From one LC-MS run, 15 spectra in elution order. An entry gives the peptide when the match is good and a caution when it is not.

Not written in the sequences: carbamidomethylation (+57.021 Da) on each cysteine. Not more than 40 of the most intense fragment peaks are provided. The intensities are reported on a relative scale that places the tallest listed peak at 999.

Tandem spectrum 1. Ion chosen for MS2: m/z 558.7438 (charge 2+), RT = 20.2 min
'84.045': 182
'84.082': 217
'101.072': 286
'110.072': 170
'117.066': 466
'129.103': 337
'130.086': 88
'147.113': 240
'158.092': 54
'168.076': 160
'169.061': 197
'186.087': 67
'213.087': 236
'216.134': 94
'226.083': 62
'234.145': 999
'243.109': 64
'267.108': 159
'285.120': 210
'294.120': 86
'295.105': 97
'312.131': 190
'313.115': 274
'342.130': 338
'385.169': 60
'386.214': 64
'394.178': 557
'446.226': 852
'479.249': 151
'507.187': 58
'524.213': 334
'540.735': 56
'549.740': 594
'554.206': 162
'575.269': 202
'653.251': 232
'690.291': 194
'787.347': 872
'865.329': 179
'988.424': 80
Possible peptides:
#1 QGGSPDEPDSK, 0.99
Precursor error: -0.0 ppm
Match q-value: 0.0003
Precursor neutral mass: 1115.473 Da
Stretches of unproven order: P8-D9
Annotation: immonium E-18 (84.05) | immonium K-17 (84.08) | a1 (101.07) | y1-18 (129.10) | y1-17 (130.09) | y1 (147.11) | a2 (158.09) | b2-18 (168.08) | b2-17 (169.06) | b2 (186.09) | PD internal (213.09) | y2-18 (216.13) | b3-17 (226.08) | y2 (234.15) | b3 (243.11) | b4-18 (312.13) | b4-17 (313.12) | PDE internal (342.13) | y7-18^2 (385.17) | y7^2 (394.18) | y4 (446.23) | b6-18 (524.21) | prec-18^2 (549.74) | PDEPD internal (554.21) | y5 (575.27) | b7-18 (653.25) | y6 (690.29) | y7 (787.35) | b9-18 (865.33) | y10 (988.42)

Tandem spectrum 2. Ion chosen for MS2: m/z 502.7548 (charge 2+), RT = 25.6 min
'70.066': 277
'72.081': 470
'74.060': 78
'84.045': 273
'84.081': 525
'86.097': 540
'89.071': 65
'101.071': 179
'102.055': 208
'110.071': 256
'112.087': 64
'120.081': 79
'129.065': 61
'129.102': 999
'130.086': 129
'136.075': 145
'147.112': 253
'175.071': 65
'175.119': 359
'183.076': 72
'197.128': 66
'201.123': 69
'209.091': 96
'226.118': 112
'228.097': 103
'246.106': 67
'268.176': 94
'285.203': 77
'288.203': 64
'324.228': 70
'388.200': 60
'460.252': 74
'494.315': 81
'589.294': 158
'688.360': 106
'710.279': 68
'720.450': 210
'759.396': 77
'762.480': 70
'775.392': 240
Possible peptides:
#1 SSAAVETSPR, 0.99
Precursor error: +1.6 ppm
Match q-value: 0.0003
Precursor neutral mass: 1003.495 Da
Stretches of unproven order: T7-P9
Annotation: immonium P (70.07) | immonium V (72.08) | immonium T (74.06) | immonium E-18 (84.05) | immonium E (102.06) | immonium R-17 (112.09) | b2 (175.07) | y1 (175.12) | b3-18 (228.10) | b3 (246.11) | y4 (460.25) | y5 (589.29) | y6 (688.36) | y7 (759.40)

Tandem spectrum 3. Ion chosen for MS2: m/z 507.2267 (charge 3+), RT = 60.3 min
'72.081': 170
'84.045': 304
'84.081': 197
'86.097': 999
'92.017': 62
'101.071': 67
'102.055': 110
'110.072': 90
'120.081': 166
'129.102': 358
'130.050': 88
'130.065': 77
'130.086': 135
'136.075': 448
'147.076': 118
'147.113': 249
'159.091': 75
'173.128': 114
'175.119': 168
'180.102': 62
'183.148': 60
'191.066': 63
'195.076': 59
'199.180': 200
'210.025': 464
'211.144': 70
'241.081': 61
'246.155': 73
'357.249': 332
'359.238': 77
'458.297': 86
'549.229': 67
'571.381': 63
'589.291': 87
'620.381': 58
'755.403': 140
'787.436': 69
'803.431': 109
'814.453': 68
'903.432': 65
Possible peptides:
#1 EEDDKWQDDLAR, 0.90
Precursor error: -0.3 ppm
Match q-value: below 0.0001
Precursor neutral mass: 1518.658 Da
Stretches of unproven order: E1-K5, W6-Q7
Annotation: immonium E-18 (84.05) | immonium K-17 (84.08) | immonium L/I (86.10) | immonium Q (101.07) | a1 (102.06) | immonium W (159.09) | y1 (175.12) | b2-18 (241.08) | y2 (246.16) | y3 (359.24) | y5 (589.29) | y7 (903.43)

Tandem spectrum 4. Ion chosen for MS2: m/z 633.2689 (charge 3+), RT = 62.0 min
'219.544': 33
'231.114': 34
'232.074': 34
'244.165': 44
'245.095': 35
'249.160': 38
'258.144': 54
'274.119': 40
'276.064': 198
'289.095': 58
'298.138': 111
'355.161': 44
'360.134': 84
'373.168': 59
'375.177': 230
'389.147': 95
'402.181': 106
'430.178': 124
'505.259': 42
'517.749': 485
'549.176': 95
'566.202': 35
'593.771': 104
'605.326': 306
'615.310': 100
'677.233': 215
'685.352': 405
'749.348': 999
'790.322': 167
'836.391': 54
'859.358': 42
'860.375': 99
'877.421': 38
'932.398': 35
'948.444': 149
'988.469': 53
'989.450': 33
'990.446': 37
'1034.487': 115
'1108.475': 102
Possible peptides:
#1 DCLCQLCAQPM[Oxidation]SSSPK, 0.99
Precursor error: +0.5 ppm
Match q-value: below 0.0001
Precursor neutral mass: 1896.785 Da
Stretches of unproven order: D1-C2, A8-Q9, P10-M11, P15-K16
Annotation: CA internal (232.07) | y2 (244.17) | PM[Oxidation] internal (245.10) | CL internal (274.12) | b2 (276.06) | CQ internal (289.10) | CAQ internal (360.13) | y7^2 (375.18) | b3 (389.15) | LCQ internal (402.18) | y5 (505.26) | b4 (549.18) | b5 (677.23) | y7-64 (685.35) | y7 (749.35) | b6 (790.32) | y8-17 (860.38) | y9 (948.44) | y10 (1108.48)

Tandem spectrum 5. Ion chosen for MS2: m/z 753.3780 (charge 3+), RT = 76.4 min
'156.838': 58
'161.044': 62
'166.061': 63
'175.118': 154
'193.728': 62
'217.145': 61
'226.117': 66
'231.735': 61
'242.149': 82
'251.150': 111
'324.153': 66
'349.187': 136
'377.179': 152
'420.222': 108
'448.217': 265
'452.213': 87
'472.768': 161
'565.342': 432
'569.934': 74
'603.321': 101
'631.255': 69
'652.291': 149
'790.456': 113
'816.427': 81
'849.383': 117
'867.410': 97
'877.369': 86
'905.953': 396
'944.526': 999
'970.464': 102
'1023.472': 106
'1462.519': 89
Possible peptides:
#1 [Gln->pyro-Glu]-QPAPAPPEQAEGSAPGPQPPPVR, 0.90
Precursor error: -0.3 ppm
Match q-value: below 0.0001
Precursor neutral mass: 2257.112 Da
Stretches of unproven order: Q1-P4, P6-A10, E11-A14, P15-G16, P17-Q18, P19-V22
Annotation: y1 (175.12) | PQ internal (226.12) | PPE internal (324.15) | a4 (349.19) | b4 (377.18) | a5 (420.22) | b5 (448.22) | PPEQ internal (452.21) | y9^2 (472.77) | y5 (565.34) | PPEQAE internal (652.29) | y7 (790.46) | y18^2 (905.95) | y9 (944.53) | b10 (970.46)

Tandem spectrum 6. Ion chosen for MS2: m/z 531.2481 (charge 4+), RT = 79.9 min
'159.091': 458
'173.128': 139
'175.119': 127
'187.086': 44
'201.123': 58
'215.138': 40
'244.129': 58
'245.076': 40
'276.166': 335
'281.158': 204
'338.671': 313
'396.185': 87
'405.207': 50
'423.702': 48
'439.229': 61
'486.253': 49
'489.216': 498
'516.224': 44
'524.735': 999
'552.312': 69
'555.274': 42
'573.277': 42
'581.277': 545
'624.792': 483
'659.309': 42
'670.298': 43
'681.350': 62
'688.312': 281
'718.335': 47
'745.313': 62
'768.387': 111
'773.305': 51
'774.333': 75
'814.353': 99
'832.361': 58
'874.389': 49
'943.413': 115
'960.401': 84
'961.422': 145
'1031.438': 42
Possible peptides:
#1 KDELSDWSLAGEDDRETR, 0.99
Precursor error: +1.1 ppm
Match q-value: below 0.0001
Precursor neutral mass: 2120.963 Da
Stretches of unproven order: K1-D2, S5-D6, G11-E12
Annotation: immonium W (159.09) | LS-28 internal (173.13) | y1 (175.12) | b3^2 (187.09) | LS internal (201.12) | b2 (244.13) | DE internal (245.08) | y2 (276.17) | y4^2 (281.16) | y5^2 (338.67) | y6^2 (396.19) | y3 (405.21) | b4 (486.25) | y8^2 (489.22) | y9-17^2 (516.22) | y9^2 (524.74) | b5-18 (555.27) | y10^2 (581.28) | y11^2 (624.79) | y5-17 (659.31) | b6-18 (670.30) | b6 (688.31) | y6-17 (774.33) | b7 (874.39) | b8-18 (943.41) | y8-17 (960.40) | b8 (961.42) | y9-17 (1031.44)

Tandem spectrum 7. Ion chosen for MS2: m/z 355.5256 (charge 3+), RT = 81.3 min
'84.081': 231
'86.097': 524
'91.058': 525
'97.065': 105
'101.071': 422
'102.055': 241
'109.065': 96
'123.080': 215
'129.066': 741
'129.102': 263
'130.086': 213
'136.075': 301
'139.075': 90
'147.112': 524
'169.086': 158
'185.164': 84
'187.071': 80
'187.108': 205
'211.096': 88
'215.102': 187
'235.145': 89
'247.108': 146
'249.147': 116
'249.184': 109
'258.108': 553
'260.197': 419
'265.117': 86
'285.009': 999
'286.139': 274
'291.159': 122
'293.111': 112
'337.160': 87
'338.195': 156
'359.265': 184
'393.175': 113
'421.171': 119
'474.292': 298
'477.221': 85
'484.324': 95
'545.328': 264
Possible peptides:
#1 GAEYVADVLK, 0.99
Precursor error: -0.0 ppm
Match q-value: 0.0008
Precursor neutral mass: 1063.555 Da
Stretches of unproven order: G1-A2
Annotation: immonium K-17 (84.08) | immonium L/I (86.10) | a2 (101.07) | immonium E (102.06) | b2 (129.07) | y1-18 (129.10) | y1-17 (130.09) | immonium Y (136.08) | y1 (147.11) | AD internal (187.07) | DV-28 internal (187.11) | DV internal (215.10) | b3 (258.11) | y2 (260.20) | EY-28 internal (265.12) | VAD internal (286.14) | EY internal (293.11) | y3 (359.27) | a4 (393.18) | b4 (421.17) | y4 (474.29) | y5 (545.33)

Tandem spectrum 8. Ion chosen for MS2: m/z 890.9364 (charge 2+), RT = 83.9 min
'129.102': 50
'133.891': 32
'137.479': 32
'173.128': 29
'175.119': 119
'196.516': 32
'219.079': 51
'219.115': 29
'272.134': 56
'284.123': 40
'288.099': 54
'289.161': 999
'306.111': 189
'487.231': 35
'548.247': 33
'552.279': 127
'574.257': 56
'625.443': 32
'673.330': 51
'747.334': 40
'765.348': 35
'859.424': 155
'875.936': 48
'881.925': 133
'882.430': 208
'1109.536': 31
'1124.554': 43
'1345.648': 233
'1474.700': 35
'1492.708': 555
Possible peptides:
#1 SMSLPSYRPLTSGDNR, 0.90
Precursor error: +0.5 ppm
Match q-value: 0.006
Precursor neutral mass: 1779.858 Da
Stretches of unproven order: S1-M2, L4-R8, P9-T11, S12-D14
Annotation: y1 (175.12) | b2 (219.08) | y2-17 (272.13) | b3-18 (288.10) | y2 (289.16) | b3 (306.11) | y5 (548.25) | y12-17^2 (673.33) | y8 (859.42) | prec-18^2 (881.93) | prec-18^2 isotope (882.43) | y12-17 (1345.65) | b14-18 (1474.70) | b14 (1492.71)

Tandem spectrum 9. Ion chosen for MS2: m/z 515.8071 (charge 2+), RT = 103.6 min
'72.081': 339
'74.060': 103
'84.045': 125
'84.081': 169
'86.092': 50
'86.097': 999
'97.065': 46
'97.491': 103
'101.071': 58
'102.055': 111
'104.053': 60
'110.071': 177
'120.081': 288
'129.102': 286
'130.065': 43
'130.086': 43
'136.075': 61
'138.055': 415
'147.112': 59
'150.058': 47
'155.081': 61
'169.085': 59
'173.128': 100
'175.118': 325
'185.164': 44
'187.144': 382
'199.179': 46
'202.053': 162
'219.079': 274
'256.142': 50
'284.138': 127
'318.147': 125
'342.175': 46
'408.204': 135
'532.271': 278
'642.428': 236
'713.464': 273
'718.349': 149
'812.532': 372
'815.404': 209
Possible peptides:
#1 AM[Oxidation]VAGLALLR, 0.90
Precursor error: -0.8 ppm
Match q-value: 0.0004
Precursor neutral mass: 1029.600 Da
Stretches of unproven order: A1-M2, G5-L9
Annotation: immonium V (72.08) | immonium L/I (86.10) | immonium M (104.05) | b2-64 (155.08) | y1 (175.12) | b2 (219.08) | b3 (318.15) | y6 (642.43) | y7 (713.46) | y8 (812.53)

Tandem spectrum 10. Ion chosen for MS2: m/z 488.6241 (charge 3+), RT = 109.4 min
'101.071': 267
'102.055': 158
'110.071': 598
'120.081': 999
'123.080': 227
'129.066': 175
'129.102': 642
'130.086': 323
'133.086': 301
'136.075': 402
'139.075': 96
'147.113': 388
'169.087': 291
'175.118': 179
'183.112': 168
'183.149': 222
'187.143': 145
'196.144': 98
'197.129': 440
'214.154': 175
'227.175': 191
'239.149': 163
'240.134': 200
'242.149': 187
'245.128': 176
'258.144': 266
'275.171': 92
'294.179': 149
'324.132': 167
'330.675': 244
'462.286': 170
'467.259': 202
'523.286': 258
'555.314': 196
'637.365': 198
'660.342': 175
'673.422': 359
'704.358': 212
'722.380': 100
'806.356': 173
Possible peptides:
#1 QLLGEHLTAILQK, 0.99
Precursor error: -0.2 ppm
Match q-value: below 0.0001
Precursor neutral mass: 1462.850 Da
Stretches of unproven order: Q1-L2, G4-E5, H6-L7, T8-L11
Annotation: a1 (101.07) | immonium E (102.06) | immonium H (110.07) | y1-18 (129.10) | y1-17 (130.09) | y1 (147.11) | a2 (214.15) | b2 (242.15) | y2-17 (258.14) | y2 (275.17) | GEH internal (324.13) | b6-18^2 (330.68) | y8^2 (462.29) | b5-18 (523.29) | y10^2 (555.31) | b6-18 (660.34) | y6 (673.42)

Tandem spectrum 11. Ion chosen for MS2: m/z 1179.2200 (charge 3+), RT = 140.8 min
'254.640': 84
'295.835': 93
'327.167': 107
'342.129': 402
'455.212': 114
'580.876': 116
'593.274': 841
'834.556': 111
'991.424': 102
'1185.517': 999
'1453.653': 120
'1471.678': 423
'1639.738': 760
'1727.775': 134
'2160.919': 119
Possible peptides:
#1 LGLGIDEDEVTAEEPSAAVPDEIPPLEGDEDASR, 0.60
Precursor neutral mass: 3534.638 Da
Annotation: PSAA internal (327.17) | PDE internal (342.13) | PDEI internal (455.21) | y11^2 (593.27) | y9 (991.42) | y11 (1185.52) | b14-18 (1453.65) | b14 (1471.68) | y15 (1639.74)

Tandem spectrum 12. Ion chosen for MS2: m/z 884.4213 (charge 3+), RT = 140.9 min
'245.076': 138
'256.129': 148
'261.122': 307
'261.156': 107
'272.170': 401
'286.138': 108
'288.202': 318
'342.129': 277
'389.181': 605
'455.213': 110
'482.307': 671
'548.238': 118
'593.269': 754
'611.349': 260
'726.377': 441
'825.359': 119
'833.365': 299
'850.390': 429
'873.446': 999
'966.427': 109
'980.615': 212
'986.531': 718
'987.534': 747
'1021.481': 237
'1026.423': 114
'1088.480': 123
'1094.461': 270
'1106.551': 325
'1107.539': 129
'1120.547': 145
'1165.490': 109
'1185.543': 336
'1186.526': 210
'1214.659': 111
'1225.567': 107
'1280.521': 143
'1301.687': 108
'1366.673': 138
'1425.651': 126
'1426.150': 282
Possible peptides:
#1 SPAPPDDGIDEADASNLLFDEPIPR, 0.90
Precursor error: +0.8 ppm
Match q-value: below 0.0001
Precursor neutral mass: 2650.242 Da
Stretches of unproven order: S1-A3, P4-I9, D10-E11, A14-L17, P22-I23, P24-R25
Annotation: DE internal (245.08) | b3 (256.13) | y2 (272.17) | DGI internal (286.14) | DEP internal (342.13) | DEPI internal (455.21) | y4 (482.31) | y5 (611.35) | y6 (726.38) | b9 (850.39) | y7 (873.45) | y8 (986.53) | y8 isotope (987.53) | b11 (1094.46) | b12 (1165.49) | y23-17^2 (1225.57) | b13 (1280.52)

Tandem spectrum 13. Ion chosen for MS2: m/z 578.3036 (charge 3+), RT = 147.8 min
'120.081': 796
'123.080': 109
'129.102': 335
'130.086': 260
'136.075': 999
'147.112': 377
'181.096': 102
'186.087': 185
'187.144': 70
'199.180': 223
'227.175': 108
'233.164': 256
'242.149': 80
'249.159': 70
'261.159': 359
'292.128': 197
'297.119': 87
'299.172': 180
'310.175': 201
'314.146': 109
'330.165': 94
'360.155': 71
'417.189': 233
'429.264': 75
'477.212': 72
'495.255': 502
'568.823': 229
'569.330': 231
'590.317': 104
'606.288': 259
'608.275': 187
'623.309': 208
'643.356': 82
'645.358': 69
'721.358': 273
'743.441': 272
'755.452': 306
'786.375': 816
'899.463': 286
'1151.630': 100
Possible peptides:
#1 IFLTDMIIYQGQYK, 0.99
Precursor error: -0.9 ppm
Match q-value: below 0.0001
Precursor neutral mass: 1731.889 Da
Stretches of unproven order: I1-F2, L3-D5, G11-Q12
Annotation: immonium F (120.08) | y1-18 (129.10) | y1-17 (130.09) | immonium Y (136.08) | y1 (147.11) | QG internal (186.09) | II-28 internal (199.18) | II internal (227.18) | a2 (233.16) | b2 (261.16) | YQ internal (292.13) | y2 (310.18) | QGQ internal (314.15) | LTD internal (330.17) | DMI internal (360.16) | y4 (495.26) | b5 (590.32) | y5-17 (606.29) | y5 (623.31) | b6 (721.36) | y6 (786.38) | y7 (899.46)

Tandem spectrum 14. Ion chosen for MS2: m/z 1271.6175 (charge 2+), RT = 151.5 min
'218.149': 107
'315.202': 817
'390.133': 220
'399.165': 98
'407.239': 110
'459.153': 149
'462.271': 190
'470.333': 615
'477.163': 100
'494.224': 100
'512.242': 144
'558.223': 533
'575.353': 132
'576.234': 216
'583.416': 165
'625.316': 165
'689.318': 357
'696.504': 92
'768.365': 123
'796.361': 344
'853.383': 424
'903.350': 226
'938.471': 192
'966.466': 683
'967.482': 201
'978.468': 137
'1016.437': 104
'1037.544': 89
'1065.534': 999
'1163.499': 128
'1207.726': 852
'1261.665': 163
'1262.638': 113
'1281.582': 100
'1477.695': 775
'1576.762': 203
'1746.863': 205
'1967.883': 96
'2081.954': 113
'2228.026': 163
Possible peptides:
#1 [Gln->pyro-Glu]-QFASLEHGIVPVTSDCQDLFPAK, 0.90
Precursor error: -0.2 ppm
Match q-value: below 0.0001
Precursor neutral mass: 2541.220 Da
Stretches of unproven order: Q1-H7, P11-V12, T13-D15, C16-D18, A22-K23
Annotation: y2 (218.15) | y3 (315.20) | b4-18 (399.17) | HGIV internal (407.24) | y4 (462.27) | y5 (575.35) | a7 (768.37) | b7 (796.36) | b8 (853.38) | a9 (938.47) | b9 (966.47) | y8 (978.47) | a10 (1037.54) | b10 (1065.53) | y10-17 (1163.50) | b12 (1261.67) | y11 (1281.58) | y13 (1477.70) | y14 (1576.76) | y16 (1746.86) | b18 (1967.88) | b20 (2228.03)

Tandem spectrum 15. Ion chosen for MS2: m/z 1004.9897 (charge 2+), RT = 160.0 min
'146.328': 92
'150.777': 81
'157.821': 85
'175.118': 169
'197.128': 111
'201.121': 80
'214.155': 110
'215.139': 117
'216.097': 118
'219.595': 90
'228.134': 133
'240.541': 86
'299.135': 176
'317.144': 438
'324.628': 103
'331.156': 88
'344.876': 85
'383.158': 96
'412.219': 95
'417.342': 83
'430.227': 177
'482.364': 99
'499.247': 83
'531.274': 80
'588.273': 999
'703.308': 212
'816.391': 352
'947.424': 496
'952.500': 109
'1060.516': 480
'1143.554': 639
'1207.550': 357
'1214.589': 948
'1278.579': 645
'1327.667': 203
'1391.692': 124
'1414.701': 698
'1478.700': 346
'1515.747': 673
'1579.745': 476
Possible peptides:
#1 TSQLTSLAM[Oxidation]LMLDSYYR, 0.99
Precursor error: +0.1 ppm
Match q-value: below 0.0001
Precursor neutral mass: 2007.965 Da
Stretches of unproven order: T1-Q3, S6-L7, S14-Y16
Annotation: y1 (175.12) | LT-18 internal (197.13) | SL internal (201.12) | LT internal (215.14) | SQ internal (216.10) | b3-18 (299.14) | b3 (317.14) | b4-18 (412.22) | b4 (430.23) | b5 (531.27) | y4 (588.27) | y5 (703.31) | y6 (816.39) | y7 (947.42) | y8 (1060.52) | y9-64 (1143.55) | y9 (1207.55) | y10-64 (1214.59) | y10 (1278.58) | y11-64 (1327.67) | y12-64 (1414.70) | y12 (1478.70) | y13-64 (1515.75) | y13 (1579.75)

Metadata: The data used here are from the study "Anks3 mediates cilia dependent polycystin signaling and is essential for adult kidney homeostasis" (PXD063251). The specimen is from Mus musculus. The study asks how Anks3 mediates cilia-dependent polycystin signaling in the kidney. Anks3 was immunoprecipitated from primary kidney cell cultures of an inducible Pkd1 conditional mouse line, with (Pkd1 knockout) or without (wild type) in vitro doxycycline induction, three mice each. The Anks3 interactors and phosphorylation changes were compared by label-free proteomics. Conditions of this sample: strain: Pkd1 flox/flox; Pax8rtTA; TetOCre; material: primary kidney cell culture; extract: anti-Anks3 immunoprecipitate, 75 kDa gel band. The peptides result from digestion with trypsin. What were the spectra measured on? Q Exactive Plus.